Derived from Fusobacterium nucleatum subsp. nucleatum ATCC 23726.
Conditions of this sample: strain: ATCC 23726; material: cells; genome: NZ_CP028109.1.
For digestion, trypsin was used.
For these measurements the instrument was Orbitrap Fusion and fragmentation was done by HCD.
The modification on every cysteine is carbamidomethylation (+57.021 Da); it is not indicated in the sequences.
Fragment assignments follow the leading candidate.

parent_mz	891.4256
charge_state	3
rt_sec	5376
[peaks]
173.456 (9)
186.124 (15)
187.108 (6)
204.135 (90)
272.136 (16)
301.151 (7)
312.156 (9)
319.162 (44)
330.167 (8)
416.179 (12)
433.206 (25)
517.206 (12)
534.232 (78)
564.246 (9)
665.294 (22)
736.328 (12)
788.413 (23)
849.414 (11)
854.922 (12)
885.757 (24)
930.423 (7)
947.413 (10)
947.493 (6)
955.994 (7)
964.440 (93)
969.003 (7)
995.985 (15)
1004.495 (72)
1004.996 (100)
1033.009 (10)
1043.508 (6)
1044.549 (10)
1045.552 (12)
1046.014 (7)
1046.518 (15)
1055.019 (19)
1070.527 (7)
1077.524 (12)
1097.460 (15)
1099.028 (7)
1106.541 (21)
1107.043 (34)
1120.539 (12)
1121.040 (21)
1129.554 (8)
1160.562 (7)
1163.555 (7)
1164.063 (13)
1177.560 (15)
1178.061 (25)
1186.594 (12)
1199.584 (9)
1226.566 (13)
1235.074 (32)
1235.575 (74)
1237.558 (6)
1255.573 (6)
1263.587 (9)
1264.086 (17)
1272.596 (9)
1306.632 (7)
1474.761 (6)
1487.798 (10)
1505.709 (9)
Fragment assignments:
1004.996  b17++ 13C
964.440  b8+
204.135  y2+
534.232  b4+
1235.575  b21++ 13C
1004.495  b17++
319.162  y3+
1235.074  b21++
1178.061  b20++ 13C
433.206  y4+
885.757  precursor-NH3+++
788.413  b13++
665.294  y6+
1121.040  b19++ 13C
1055.019  b18++
1264.086  b22++ 13C
272.136  b2+
1177.560  b20++
1097.460  y10+
1046.518  b18-H2O++ 13C
995.985  b17-NH3++
186.124  y2-H2O+
1226.566  b21-NH3++
1120.539  b19++
736.328  b6+
1077.524  b9+
854.922  y15++
416.179  y4-NH3+
517.206  b4-NH3+
849.414  b7+
947.413  b8-NH3+
1263.587  b22++
312.156  internal TLD-H2O
564.246  y5+
330.167  internal TLD
1306.632  b11+
301.151  y3-H2O+
1046.014  b18-H2O++
1160.562  b10-H2O+
187.108  y2-NH3+
Best hit: RDFDTTLDLTQIRPYGDTMNDGK
Match probability: 0.99
Lower-ranked matches: nothing close
Modifications: none
Formula: C113H178N32O41S
Bonds covered: 14 of 22
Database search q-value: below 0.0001
From protein: Lysine 5,6-aminomutase beta subunit (FN1862, Q8RHX8)
Position in protein: 11-33
Protein's organism: Fusobacterium nucleatum
Neutral mass: 2671.255 Da